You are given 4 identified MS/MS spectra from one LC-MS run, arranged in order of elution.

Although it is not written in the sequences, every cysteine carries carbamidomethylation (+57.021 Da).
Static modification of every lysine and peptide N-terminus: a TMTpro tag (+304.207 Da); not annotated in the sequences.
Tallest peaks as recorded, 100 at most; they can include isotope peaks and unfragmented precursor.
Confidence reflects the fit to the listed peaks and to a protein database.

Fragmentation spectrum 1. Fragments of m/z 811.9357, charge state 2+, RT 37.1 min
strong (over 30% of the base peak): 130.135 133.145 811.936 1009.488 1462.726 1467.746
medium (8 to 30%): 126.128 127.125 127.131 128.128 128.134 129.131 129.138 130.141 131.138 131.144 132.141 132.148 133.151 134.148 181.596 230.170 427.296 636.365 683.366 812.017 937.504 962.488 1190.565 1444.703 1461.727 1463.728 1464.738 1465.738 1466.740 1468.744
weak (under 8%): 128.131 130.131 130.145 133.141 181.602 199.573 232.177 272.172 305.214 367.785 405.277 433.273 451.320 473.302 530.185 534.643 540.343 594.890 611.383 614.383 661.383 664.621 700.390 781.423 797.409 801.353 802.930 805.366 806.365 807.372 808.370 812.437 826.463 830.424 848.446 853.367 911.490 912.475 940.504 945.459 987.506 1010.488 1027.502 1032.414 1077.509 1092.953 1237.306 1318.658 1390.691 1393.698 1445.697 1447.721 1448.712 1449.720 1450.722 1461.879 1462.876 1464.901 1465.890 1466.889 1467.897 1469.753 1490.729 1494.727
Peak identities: 126.13 reporter, 127.13 reporter, 127.13 reporter, 128.13 reporter, 128.13 reporter, 128.13 reporter, 129.13 reporter, 129.14 reporter, 130.13 reporter, 130.14 reporter, 130.14 reporter, 130.15 reporter, 131.14 reporter, 131.14 reporter, 132.14 reporter, 132.15 reporter, 133.14 reporter, 133.15 reporter, 133.15 reporter, 134.15 reporter, 305.21 tag ion, 405.28 a1+, 433.27 b1+, 451.32 y1+, 614.38 y2+, 683.37 b3+, 797.41 b4+, 802.93 precursor-H2O++, 811.94 precursor++, 812.44 precursor++ iso1, 826.46 y4+, 940.50 y5+, 1009.49 b6+, 1010.49 b6+ iso1, 1077.51 y6+
Sequence: QIDNPDYK and a sodium ion in place of a proton (+21.982 Da), position not fixed by the fragments
Assignment confidence: 0.90
Neutral mass: 1621.857 Da

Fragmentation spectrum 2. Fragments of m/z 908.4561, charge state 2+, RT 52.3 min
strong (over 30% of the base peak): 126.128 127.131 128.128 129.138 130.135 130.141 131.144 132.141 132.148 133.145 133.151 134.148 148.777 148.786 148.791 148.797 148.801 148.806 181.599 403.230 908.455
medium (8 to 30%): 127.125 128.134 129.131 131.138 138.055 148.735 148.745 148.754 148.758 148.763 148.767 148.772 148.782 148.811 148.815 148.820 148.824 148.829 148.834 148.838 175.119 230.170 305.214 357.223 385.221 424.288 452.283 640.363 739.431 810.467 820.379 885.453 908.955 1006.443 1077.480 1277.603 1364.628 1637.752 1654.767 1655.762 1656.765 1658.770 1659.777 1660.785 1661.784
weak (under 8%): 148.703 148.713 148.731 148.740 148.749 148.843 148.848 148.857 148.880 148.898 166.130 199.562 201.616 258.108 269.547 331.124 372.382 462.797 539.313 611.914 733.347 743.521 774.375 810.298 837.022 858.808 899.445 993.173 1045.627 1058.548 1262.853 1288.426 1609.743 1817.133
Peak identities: 126.13 reporter, 127.13 reporter, 127.13 reporter, 128.13 reporter, 128.13 reporter, 129.13 reporter, 129.14 reporter, 130.14 reporter, 130.14 reporter, 131.14 reporter, 131.14 reporter, 132.14 reporter, 132.15 reporter, 133.15 reporter, 133.15 reporter, 134.15 reporter, 175.12 y1+, 305.21 tag ion, 385.22 y3-H2O+, 403.23 y3+, 424.29 a1+, 452.28 b1+, 539.31 b2+, 640.36 b3+, 733.35 y7+, 739.43 b4+, 810.47 b5+, 820.38 y8+, 899.45 precursor-H2O++, 908.46 precursor++, 908.96 precursor++ iso1, 1006.44 y10+, 1077.48 y11+, 1277.60 y13+, 1364.63 y14+
Sequence: FSTVAGESGSADT(+27.99)VR
Assignment confidence: 0.85
Next best: none of these (0.15)
Mods: formylation on T13
Neutral mass: 1814.898 Da

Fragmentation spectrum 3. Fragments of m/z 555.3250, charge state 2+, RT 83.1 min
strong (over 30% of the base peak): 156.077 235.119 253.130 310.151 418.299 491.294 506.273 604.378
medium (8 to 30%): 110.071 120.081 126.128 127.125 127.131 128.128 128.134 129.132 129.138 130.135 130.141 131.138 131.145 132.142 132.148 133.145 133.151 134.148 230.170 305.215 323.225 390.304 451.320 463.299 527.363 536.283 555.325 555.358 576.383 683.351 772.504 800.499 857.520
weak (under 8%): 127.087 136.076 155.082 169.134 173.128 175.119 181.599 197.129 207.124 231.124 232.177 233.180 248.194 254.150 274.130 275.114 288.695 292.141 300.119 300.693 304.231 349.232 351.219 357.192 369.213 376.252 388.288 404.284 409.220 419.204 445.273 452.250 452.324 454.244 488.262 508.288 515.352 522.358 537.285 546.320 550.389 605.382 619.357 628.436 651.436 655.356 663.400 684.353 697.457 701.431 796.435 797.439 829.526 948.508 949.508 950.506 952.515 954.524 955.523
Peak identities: 110.07 imm. H, 126.13 reporter, 127.09 internal GP-CO, 127.13 reporter, 127.13 reporter, 128.13 reporter, 128.13 reporter, 129.13 reporter, 129.14 reporter, 130.14 reporter, 130.14 reporter, 131.14 reporter, 131.15 reporter, 132.14 reporter, 132.15 reporter, 133.15 reporter, 133.15 reporter, 134.15 reporter, 155.08 internal GP, 156.08 y1+, 169.13 internal PV-CO, 197.13 internal PV, 235.12 y2-H2O+, 253.13 y2+, 254.15 internal PVG, 292.14 y3-H2O+, 305.22 tag ion, 310.15 y3+, 409.22 y4+, 463.30 a1+, 491.29 b1+, 506.27 y5+, 546.32 precursor-H2O++, 555.33 precursor++, 576.38 a2+, 604.38 b2+, 605.38 b2+ iso1, 619.36 y6+, 701.43 b3+, 772.50 a4+, 800.50 b4+, 829.53 a5+, 857.52 b5+
Sequence: WLPVGPH
Assignment confidence: 0.99
Mods: only the fixed ones
Neutral mass: 1108.635 Da

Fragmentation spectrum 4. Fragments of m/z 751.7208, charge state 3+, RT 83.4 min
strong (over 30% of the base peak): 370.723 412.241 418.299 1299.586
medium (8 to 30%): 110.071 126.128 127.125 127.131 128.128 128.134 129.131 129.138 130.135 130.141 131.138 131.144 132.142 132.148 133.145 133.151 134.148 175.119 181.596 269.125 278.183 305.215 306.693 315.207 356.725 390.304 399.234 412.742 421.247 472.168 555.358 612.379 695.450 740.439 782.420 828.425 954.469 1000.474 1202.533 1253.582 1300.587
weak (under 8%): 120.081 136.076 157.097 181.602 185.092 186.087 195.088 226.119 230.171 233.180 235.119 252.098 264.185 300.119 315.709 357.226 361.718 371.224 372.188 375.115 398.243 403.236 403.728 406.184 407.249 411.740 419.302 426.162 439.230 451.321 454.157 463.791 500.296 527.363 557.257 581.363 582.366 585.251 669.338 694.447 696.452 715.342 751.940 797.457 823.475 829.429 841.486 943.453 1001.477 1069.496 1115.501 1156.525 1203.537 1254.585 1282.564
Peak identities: 110.07 imm. H, 120.08 imm. F, 126.13 reporter, 127.13 reporter, 127.13 reporter, 128.13 reporter, 128.13 reporter, 129.13 reporter, 129.14 reporter, 130.14 reporter, 130.14 reporter, 131.14 reporter, 131.14 reporter, 132.14 reporter, 132.15 reporter, 133.15 reporter, 133.15 reporter, 134.15 reporter, 136.08 imm. Y, 157.10 internal PS-CO, 175.12 y1+, 185.09 internal PS, 186.09 internal GQ, 195.09 internal HG, 278.18 b2++, 300.12 internal PSD, 305.22 tag ion, 306.69 b3++, 361.72 b4-H2O++, 370.72 b4++, 371.22 b4++ iso1, 375.12 internal SDGD, 390.30 a1+, 412.24 b5-H2O++, 412.74 b5-H2O++ iso1, 418.30 b1+, 419.30 b1+ iso1, 421.25 b5++, 439.23 y3+, 472.17 internal PSDGD, 527.36 a2+, 555.36 b2+, 585.25 internal PSDGDI, 612.38 b3+, 715.34 y5+, 740.44 b4+, 823.48 b5-H2O+, 828.43 y6+, 829.43 y6+ iso1, 841.49 b5+, 943.45 y7+, 1000.47 y8+, 1001.48 y8+ iso1, 1115.50 y9+, 1202.53 y10+, 1203.54 y10+ iso1, 1282.56 y11-NH3+, 1299.59 y11+, 1300.59 y11+ iso1
Sequence: IHGQTIPSDGDIFT(+27.99)YTR
Assignment confidence: 0.90
Mods: formylation on T14
Neutral mass: 2252.141 Da

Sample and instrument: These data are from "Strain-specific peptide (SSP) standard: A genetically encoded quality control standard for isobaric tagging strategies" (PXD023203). Sample source (organism): Mus musculus. A TMTpro 16-plex reference sample built from liver proteomes of eight genetically divergent mouse strains serves as a standard to measure reporter-ion interference, using peptides carrying strain-specific missense variants. The same mixed standard was injected in triplicate with three acquisition methods (high-resolution MS2, SPS-MS3, real-time-search MS3), each with and without FAIMS ion mobility. The protein sample was treated with trypsin for digestion. Mass spectrometer Orbitrap Eclipse, fragmentation HCD.